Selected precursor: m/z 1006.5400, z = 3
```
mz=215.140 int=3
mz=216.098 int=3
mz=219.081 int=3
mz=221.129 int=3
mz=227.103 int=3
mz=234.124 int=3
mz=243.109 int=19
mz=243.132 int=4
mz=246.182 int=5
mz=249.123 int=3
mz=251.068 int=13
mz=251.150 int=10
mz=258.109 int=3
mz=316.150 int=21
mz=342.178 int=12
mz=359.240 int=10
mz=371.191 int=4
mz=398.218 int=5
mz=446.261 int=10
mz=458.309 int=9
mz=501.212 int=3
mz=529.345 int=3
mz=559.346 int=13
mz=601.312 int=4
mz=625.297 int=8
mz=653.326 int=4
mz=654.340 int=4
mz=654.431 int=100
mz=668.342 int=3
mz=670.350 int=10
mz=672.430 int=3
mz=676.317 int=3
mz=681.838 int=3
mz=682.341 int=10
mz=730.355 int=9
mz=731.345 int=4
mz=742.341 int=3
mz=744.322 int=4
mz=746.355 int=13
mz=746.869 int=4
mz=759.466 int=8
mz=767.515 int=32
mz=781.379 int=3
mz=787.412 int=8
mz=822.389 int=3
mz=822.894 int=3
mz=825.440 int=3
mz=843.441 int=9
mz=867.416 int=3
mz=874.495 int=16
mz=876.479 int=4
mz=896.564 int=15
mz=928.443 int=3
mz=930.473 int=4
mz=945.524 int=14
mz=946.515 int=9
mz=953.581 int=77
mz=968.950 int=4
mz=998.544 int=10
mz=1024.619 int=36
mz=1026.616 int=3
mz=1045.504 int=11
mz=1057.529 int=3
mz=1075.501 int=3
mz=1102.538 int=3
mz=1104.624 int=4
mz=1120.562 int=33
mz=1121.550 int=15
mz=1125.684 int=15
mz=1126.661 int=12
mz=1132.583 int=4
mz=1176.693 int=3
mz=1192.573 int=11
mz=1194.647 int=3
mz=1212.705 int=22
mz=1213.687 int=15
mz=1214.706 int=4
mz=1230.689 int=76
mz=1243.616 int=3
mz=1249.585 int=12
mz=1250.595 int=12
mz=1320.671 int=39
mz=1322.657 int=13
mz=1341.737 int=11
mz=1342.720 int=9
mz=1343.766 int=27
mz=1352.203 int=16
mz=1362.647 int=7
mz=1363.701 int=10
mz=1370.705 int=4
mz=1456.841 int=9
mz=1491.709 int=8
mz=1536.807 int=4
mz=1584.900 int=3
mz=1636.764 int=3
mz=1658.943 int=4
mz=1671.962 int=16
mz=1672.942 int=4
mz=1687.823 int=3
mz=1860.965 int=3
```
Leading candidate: ASRKTFSHELSDFGLESTAGEIPVVAIR (0.90)
Formula: C133H213N37O43
Explained intensity: 34%
Bonds covered: 11 of 27
Precursor neutral mass: 3016.598 Da
Order not fixed by the main ion series: A1-R3, K4-L10, S11-L15, S17-T18, P23-V24, A26-R28
Ion assignments:
* 654.431 = y6+
* 953.581 = y9+
* 1024.619 = y10+
* 767.515 = y7+
* 1212.705 = y12+
* 316.150 = int(LSD)
* 1352.203 = y25++
* 896.564 = y8+
* 1341.737 = y13+
* 359.240 = y3+
* 458.309 = y4+
* 371.191 = int(AGEI)
* 1860.965 = y18+
* 501.212 = int(FSHE)
* 258.109 = int(AGE)
Another precursor seems to contribute: NQVSQLLPEKFAEQLIR [z=2] - b2+ 243.109, b3+ 342.178, y4+ 529.345, b6+ 670.350, y10+ 1230.689, y11+ 1343.766

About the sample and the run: The sample under study is from Homo sapiens. Recorded for this sample: material: colon mucosa biopsy (sigmoid); clinical group: ulcerative colitis (non-inflamed tissue); method: nanoLC C18, Q Exactive Plus, positive DDA, label-free. Note that fragmentation was by HCD.